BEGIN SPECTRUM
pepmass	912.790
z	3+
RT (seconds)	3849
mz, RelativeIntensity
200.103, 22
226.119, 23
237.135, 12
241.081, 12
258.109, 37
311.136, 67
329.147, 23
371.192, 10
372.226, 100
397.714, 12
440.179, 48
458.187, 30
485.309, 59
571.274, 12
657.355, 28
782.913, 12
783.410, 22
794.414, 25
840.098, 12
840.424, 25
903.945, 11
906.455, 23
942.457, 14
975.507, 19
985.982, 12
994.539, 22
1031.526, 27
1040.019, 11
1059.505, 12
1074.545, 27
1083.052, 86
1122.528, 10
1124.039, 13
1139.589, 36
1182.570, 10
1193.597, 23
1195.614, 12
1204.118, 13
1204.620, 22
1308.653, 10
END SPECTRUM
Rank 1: EAQELSQNSAIKQDAQSLHGDIPQK via the M+1 peak (90%)
Mods: none
Intensity explained: 83%
Backbone bonds with an ion: 11 of 24
Protein: Nucleolar RNA helicase 2 (DDX21, Q9NR30)
Observed mass: 2735.348 Da (M+1 peak)
What each peak is: 372.23 (y3), 485.31 (y4), 657.36 (y6), 794.41 (y7), 397.71 (y7 2+), 994.54 (y9), 1308.65 (y12), 782.91 (y14 2+), 975.51 (y18 2+), 1083.05 (y20 2+), 1139.59 (y21 2+), 1204.12 (y22 2+), 329.15 (b3), 458.19 (b4), 571.27 (b5), 1040.02 (b19 2+), 1182.57 (b22 2+), 1074.55 (y20-NH3 2+), 1195.61 (y22-NH3 2+), 311.14 (b3-H2O), 440.18 (b4-H2O), 1059.51 (b20-H2O 2+), 906.46 (precursor-H2O 3+), 200.10 (internal AQ), 226.12 (internal PQ), 258.11 (internal QE), 371.19 (internal QEL), 783.41 (y14 2+ iso1), 1204.62 (y22 2+ iso1)

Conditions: Taxonomy: Homo sapiens. Sample details: strain: UT-7; material: cultured cells; fraction: SCX fraction 2; method: Q Exactive, label-free. Digestion protease: trypsin. Fragmentation used: HCD.